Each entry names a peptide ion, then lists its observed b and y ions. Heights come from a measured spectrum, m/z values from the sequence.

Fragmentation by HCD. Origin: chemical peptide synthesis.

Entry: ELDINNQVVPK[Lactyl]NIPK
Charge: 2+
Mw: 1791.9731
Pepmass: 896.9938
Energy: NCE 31
Mz: [147.113, 243.134, 244.166, 357.250, 358.161, 471.245, 471.293, 585.288, 671.409, 699.331, 768.461, 827.389, 867.530, 926.458, 966.598, 1094.657, 1208.700, 1322.743]
y: [12, 5, 39, 8, 29, 4, 7, 4, 3, 7, 100, 2, 24, 4, 21, 6, 6, 8]
assignment: ["y1", "b2", "y2", "y3", "b3", "b4", "y4", "b5", "y5", "b6", "y6", "b7", "y7", "b8", "y8", "y9", "y10", "y11"]

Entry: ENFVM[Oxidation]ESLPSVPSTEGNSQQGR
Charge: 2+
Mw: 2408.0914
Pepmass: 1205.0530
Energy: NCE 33
Mz: [175.119, 232.140, 244.093, 391.161]
y: [27, 74, 100, 28]
assignment: ["y1", "y2", "b2", "b3"]

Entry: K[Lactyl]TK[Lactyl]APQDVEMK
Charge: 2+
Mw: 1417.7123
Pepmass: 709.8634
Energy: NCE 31
Mz: [147.113, 278.153, 302.171, 407.196, 423.705, 457.235, 502.287, 506.264, 559.282, 573.324, 621.291, 749.350, 798.436, 846.403, 913.463, 917.440, 1012.531, 1117.556, 1141.573, 1218.604]
y: [36, 17, 27, 8, 1, 3, 36, 11, 2, 16, 7, 3, 2, 100, 2, 42, 4, 34, 1, 17]
assignment: ["y1", "y2", "b2", "y3", "y7²⁺", "b7²⁺", "b3", "y4", "y9²⁺", "b4", "y5", "y6", "b6", "y7", "b7", "y8", "b8", "y9", "b9", "y10"]

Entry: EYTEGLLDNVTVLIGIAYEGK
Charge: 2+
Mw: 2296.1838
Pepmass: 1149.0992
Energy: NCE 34
Mz: [147.113, 204.134, 293.113, 333.177, 496.240, 567.277, 737.383, 850.467, 963.551]
y: [37, 67, 28, 37, 100, 82, 86, 36, 33]
assignment: ["y1", "y2", "b2", "y3", "y4", "y5", "y7", "y8", "y9"]

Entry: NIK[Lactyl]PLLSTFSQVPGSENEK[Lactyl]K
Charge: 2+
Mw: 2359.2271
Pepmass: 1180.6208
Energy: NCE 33
Mz: [147.113, 228.134, 347.229, 428.250, 590.314, 719.357, 960.463, 1059.532, 1274.622, 1421.691, 1522.738, 1609.770, 1932.991]
y: [6, 13, 6, 34, 6, 4, 100, 13, 9, 5, 6, 8, 7]
assignment: ["y1", "b2", "y2", "b3", "y4", "y5", "y8", "y9", "y11", "y12", "y13", "y14", "y17"]

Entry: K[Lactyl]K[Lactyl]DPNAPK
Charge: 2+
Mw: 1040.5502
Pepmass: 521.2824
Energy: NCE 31
Mz: [147.113, 244.166, 315.203, 364.185, 399.703, 401.239, 421.224, 429.246, 516.266, 526.298, 613.319, 641.325, 727.362, 798.399, 841.441, 895.452]
y: [17, 100, 18, 2, 2, 35, 2, 4, 63, 85, 1, 52, 6, 29, 21, 2]
assignment: ["y1", "y2", "y3", "b5²⁺", "b6²⁺", "b2", "y7²⁺", "y4", "b3", "y5", "b4", "y6", "b5", "b6", "y7", "b7"]

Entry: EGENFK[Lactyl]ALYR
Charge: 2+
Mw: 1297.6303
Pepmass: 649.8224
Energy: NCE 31
Mz: [175.119, 187.071, 316.114, 338.182, 361.713, 430.157, 435.248, 451.266, 522.303, 556.790, 562.767, 585.301, 722.420, 869.488, 983.531, 1112.573, 1169.595]
y: [53, 28, 9, 58, 4, 3, 12, 42, 100, 4, 1, 2, 66, 39, 26, 3, 2]
assignment: ["y1", "b2", "b3", "y2", "y5²⁺", "b4", "y6²⁺", "y3", "y4", "y8²⁺", "b9²⁺", "y9²⁺", "y5", "y6", "y7", "y8", "y9"]

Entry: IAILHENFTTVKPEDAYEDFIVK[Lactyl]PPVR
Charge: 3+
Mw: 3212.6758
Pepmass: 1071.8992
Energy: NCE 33
Mz: [175.119, 185.128, 298.213, 468.293, 548.355, 668.409, 677.398, 767.477, 880.561, 890.467, 938.509, 1027.630, 1039.557, 1142.657, 1239.673, 1271.699, 1434.763, 1505.800, 1779.928, 1846.922]
y: [47, 24, 28, 100, 13, 36, 22, 47, 29, 23, 17, 40, 13, 29, 17, 28, 24, 15, 11, 23]
assignment: ["y1", "b2", "b3", "y4", "b5", "y5", "b6", "y6", "y7", "b16²⁺", "b8", "y8", "b9", "y9", "b11", "y10", "y11", "y12", "b16", "y15"]

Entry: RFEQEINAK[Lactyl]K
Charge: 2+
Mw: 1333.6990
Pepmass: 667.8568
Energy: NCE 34
Mz: [147.113, 304.177, 345.664, 347.229, 402.206, 418.266, 433.219, 459.227, 494.746, 532.309, 561.278, 594.804, 645.393, 690.321, 774.436, 803.405, 917.448, 988.485, 1178.605, 1188.601]
y: [53, 3, 2, 69, 2, 21, 14, 2, 9, 16, 8, 1, 7, 55, 4, 34, 59, 100, 4, 58]
assignment: ["y1", "b2", "b5²⁺", "y2", "b6²⁺", "y3", "b3", "b7²⁺", "b8²⁺", "y4", "b4", "b9²⁺", "y5", "b5", "y6", "b6", "b7", "b8", "y9", "b9"]

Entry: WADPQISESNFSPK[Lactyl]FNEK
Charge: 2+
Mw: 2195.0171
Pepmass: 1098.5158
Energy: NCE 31
Mz: [147.113, 258.124, 276.155, 373.151, 390.198, 470.203, 537.267, 598.262, 711.346, 737.383, 798.378, 799.888, 834.436, 863.918, 903.920, 912.444, 921.468, 927.421, 960.942, 969.958, 1005.476, 1025.463, 1068.536, 1128.496, 1182.579, 1269.611, 1275.564, 1362.596, 1398.654, 1459.649, 1485.686, 1598.770, 1726.828, 1823.881, 1938.908]
y: [23, 16, 12, 40, 37, 9, 44, 38, 55, 6, 14, 2, 100, 1, 15, 62, 61, 6, 4, 4, 1, 2, 32, 1, 22, 37, 3, 2, 5, 1, 85, 15, 2, 2, 2]
assignment: ["y1", "b2", "y2", "b3", "y3", "b4", "y4", "b5", "b6", "y5", "b7", "y13²⁺", "y6", "y14²⁺", "b15²⁺", "y15²⁺", "y7", "b8", "b16²⁺", "y16²⁺", "y17²⁺", "b17²⁺", "y8", "b10", "y9", "y10", "b11", "b12", "y11", "b13", "y12", "y13", "y14", "y15", "y16"]

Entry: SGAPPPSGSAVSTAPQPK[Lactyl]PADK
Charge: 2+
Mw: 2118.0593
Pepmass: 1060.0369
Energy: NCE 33
Mz: [147.113, 216.098, 262.140, 313.151, 333.177, 410.203, 430.230, 594.288, 630.346, 727.398, 855.439, 903.965, 908.447, 952.492, 952.510, 1023.547, 1167.564, 1211.627, 1310.695, 1381.732, 1525.786, 1709.870, 1806.923]
y: [8, 4, 6, 7, 3, 5, 70, 7, 5, 38, 8, 45, 3, 100, 100, 9, 4, 17, 3, 6, 4, 9, 11]
assignment: ["y1", "b3", "y2", "b4", "y3", "b5", "y4", "b7", "y5", "y6", "y17²⁺", "y18²⁺", "b11", "y19²⁺", "y8", "y9", "b14", "y11", "y12", "y13", "y15", "y17", "y18"]

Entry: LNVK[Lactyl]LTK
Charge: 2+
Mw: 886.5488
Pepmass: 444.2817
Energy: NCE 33
Mz: [147.113, 228.134, 248.160, 327.203, 330.718, 361.245, 371.229, 527.319, 561.361, 660.429, 774.472]
y: [36, 64, 52, 8, 3, 59, 3, 12, 84, 89, 100]
assignment: ["y1", "b2", "y2", "b3", "y5²⁺", "y3", "b6²⁺", "b4", "y4", "y5", "y6"]

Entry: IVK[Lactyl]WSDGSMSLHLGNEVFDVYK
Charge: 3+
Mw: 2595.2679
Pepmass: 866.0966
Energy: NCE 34
Mz: [147.113, 213.160, 310.176, 409.245, 413.276, 524.271, 671.340, 770.408, 898.438, 899.451, 999.467, 1070.515, 1092.507, 1183.599, 1192.565, 1320.658, 1520.774]
y: [83, 56, 95, 32, 100, 29, 47, 26, 20, 15, 40, 98, 40, 37, 26, 59, 25]
assignment: ["y1", "b2", "y2", "y3", "b3", "y4", "y5", "y6", "y16²⁺", "y7", "y18²⁺", "y9", "y19²⁺", "y10", "y20²⁺", "y11", "y13"]

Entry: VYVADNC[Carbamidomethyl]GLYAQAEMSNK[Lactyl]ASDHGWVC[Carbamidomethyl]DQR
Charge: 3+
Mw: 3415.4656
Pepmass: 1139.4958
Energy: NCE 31
Mz: [175.119, 263.139, 303.178, 362.207, 418.204, 548.271, 662.314, 822.863, 879.367, 920.404, 931.899, 1031.939, 1095.968, 1122.999, 1226.551, 1298.071, 1435.108, 1492.621, 1557.655, 1577.674, 1862.791]
y: [19, 100, 46, 38, 5, 19, 4, 6, 4, 6, 8, 4, 3, 2, 3, 2, 8, 11, 3, 7, 1]
assignment: ["y1", "b2", "y2", "b3", "y3", "b5", "b6", "y13²⁺", "b8", "y7", "y15²⁺", "y17²⁺", "y18²⁺", "b20²⁺", "b11", "y22²⁺", "y24²⁺", "y25²⁺", "b27²⁺", "y27²⁺", "y15"]